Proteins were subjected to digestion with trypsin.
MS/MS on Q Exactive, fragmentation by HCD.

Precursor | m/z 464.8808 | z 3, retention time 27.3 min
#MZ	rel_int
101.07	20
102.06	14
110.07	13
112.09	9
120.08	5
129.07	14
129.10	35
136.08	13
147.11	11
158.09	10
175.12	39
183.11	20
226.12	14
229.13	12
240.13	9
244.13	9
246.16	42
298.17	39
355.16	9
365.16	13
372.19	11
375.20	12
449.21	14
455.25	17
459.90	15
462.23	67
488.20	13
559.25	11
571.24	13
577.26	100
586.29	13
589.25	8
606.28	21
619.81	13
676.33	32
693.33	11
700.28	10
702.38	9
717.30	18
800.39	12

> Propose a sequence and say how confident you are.
DKEDTQVDSEAR (prob. 0.99)

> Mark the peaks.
{"577.26": "y5", "462.23": "y4", "246.16": "y2", "175.12": "y1", "676.33": "y6", "101.07": "immonium Q", "717.30": "b6", "226.12": "b2-H2O", "102.06": "immonium E", "571.24": "b5-H2O", "488.20": "b4", "229.13": "y2-NH3", "375.20": "y3", "559.25": "y5-H2O", "158.09": "y1-NH3", "700.28": "b6-NH3", "355.16": "b3-H2O", "112.09": "immonium R-NH3", "244.13": "b2", "589.25": "b5"}